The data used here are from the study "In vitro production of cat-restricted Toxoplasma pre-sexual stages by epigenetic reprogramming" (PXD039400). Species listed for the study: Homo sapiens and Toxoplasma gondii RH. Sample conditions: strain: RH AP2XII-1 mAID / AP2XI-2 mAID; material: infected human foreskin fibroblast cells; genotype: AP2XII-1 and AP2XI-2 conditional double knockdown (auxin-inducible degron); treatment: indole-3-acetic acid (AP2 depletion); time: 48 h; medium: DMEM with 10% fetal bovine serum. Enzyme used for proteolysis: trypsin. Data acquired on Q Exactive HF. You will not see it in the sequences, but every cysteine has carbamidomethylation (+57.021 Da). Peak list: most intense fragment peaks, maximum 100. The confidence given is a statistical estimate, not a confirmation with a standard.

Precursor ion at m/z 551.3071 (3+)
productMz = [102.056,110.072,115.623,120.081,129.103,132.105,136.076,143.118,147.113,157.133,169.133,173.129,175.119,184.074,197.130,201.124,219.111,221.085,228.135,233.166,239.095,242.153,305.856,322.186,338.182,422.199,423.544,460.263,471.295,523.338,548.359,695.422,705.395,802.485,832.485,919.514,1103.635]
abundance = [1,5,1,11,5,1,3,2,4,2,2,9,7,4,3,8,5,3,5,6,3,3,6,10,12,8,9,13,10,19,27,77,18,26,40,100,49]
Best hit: SSVQFALSHFLLFR
Probability correct: 0.99
Alternatives: none found
Modifications: none
Calculated mass: 1650.8882 Da
Explained intensity: 73%
Bond coverage: 7 of 13
Neutral mass: 1650.899 Da
Order taken from the database: S1-F5, A6-L7
Peak annotations: {"110.072": "imm. H", "120.081": "imm. F", "173.129": "internal LS-CO", "175.119": "y1", "201.124": "internal LS", "219.111": "internal FA", "228.135": "internal VQ", "322.186": "y2", "338.182": "internal LSH", "460.263": "y7 2+", "548.359": "y4", "695.422": "y5", "832.485": "y6", "919.514": "y7", "1103.635": "y9"}